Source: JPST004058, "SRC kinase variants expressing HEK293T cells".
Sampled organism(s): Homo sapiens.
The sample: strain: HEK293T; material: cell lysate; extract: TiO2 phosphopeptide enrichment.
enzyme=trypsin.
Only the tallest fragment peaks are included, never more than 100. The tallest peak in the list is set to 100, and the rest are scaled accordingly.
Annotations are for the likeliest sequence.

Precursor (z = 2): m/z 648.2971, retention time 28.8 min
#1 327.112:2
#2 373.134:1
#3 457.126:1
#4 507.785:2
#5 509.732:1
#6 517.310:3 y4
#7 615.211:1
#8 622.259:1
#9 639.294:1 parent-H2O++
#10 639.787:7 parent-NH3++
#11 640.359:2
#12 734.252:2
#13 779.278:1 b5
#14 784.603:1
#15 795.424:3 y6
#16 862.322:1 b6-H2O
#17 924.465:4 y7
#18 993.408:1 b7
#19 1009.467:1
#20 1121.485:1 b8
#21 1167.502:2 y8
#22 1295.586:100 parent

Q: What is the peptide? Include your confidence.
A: KY[Phospho]EFMTIQR
Est. probability: 99%

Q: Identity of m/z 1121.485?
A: The identity of the m/z 1121.485 peak is b8: the first 8 residues (KYEFMTIQ), charge 1+.

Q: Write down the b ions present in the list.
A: b5, b7 and b8.